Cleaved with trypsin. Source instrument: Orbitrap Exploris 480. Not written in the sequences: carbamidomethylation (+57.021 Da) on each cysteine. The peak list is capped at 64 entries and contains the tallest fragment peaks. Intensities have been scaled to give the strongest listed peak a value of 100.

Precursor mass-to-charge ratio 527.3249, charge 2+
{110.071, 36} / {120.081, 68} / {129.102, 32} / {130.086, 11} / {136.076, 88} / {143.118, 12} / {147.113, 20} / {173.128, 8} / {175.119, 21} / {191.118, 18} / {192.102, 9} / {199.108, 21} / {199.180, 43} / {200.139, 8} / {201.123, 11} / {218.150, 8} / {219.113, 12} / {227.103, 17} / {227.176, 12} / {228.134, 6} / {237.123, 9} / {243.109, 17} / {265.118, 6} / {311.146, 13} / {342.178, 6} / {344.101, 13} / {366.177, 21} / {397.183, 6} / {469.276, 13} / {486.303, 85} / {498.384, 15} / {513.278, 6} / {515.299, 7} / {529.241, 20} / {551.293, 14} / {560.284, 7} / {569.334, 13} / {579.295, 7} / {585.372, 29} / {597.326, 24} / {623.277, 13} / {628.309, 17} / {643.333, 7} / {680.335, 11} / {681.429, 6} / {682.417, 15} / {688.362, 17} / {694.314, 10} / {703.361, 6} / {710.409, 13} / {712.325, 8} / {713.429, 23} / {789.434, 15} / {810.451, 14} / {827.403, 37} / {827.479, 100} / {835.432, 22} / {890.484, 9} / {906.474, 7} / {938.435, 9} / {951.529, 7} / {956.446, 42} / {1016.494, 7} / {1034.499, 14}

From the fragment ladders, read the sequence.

The neutral mass is 1052.635 Da for the 2+ precursor at m/z 527.3249.

y ions read from the C-terminal end; the starting point is water plus a proton (19.018):
y1 175.119: +156.101 = R
y(n) 486.303: +311.184 = a gap of unknown composition
y(n) 585.372: +99.069 = V
y(n) 713.429: +128.057 = Q
y(n) 827.479: +114.050 = N
Beyond the last y ion, up to the whole peptide (MH+): 226.16 = perhaps L/I + L/I

The b series goes from the N-terminus, and its starting value is a proton (1.007):
b2 227.176: +226.169 = perhaps L/I + L/I
b4 469.276: +242.100 = a gap (could be N + Q, in either order)

Combined: <226.169>NQV<311.184>R. These steps give only the mass of each gap.

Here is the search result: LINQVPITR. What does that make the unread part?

Gap 226.169 -> LI (226.168)
Gap 311.184 -> PIT (311.185)
Total: 1052.634 Da calculated, 1052.635 Da from the precursor.

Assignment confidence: firm
Explained peaks: 827.479: y7, 486.303: y4, 199.180: a2, 585.372: y5, 713.429: y6, 175.119: y1, 810.451: y7-NH3, 469.276: b4, 227.176: b2, 342.178: internal NQV